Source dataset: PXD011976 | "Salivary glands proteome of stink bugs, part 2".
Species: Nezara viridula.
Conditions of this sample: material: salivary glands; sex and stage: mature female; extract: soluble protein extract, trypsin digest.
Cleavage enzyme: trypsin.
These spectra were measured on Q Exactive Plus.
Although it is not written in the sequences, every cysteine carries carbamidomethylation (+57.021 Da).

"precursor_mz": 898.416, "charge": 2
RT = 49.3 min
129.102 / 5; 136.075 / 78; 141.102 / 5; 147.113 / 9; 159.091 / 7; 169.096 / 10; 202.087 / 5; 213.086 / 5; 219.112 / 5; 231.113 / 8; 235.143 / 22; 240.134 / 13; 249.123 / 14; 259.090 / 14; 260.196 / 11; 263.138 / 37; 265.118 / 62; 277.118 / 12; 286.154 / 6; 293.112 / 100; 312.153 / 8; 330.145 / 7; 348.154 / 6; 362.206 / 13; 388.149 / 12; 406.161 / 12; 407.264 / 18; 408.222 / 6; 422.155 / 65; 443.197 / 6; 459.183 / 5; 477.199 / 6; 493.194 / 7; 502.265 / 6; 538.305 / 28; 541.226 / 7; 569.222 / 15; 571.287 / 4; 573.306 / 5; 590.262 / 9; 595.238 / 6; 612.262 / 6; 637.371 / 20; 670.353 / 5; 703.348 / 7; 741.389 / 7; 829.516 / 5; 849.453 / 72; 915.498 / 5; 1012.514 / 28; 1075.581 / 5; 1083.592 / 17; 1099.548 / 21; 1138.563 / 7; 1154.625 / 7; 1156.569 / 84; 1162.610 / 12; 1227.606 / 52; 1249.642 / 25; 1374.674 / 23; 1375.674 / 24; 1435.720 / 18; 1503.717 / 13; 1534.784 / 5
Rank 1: YEEFAGSYPDVMFLK
Match confidence: 99%
PTMs: none; Theoretical neutral mass: 1794.8175 Da; Matched intensity: 76%; Backbone bonds with an ion: 12 of 14; Organism: Nezara viridula
Annotated peaks: y1 147.11, y2 260.20, y3 407.26, y4 538.31, y5 637.37, y7 849.45, y8 1012.51, y9 1099.55, y10 1156.57, y11 1227.61, y12 1374.67, y13 1503.72, b2 293.11, b3 422.16, b4 569.22, y1-H2O 129.10, y10-H2O 1138.56, a2 265.12, a4 541.23, int PD 213.09, int FA 219.11, int VM 231.11, int EF-CO 249.12, int EE 259.09, int EF 277.12, int PDV 312.15, int EFA-H2O 330.15, int EFA 348.15, int EEF-H2O 388.15, int EEF 406.16, int PDVM 443.20, int EEFA 477.20, int PDVMF 590.26, int PDVMFL 703.35, Y immonium 136.08, y12 13C 1375.67
Further peaks fit a co-eluting peptide: YVVWSSDMSQVALLAK, charge 2, m/z 898.97; its peaks: b2 263.14, b3 362.21, y8 829.52, y10 1075.58, y11 1162.61, y12 1249.64, y13 1435.72, y14 1534.78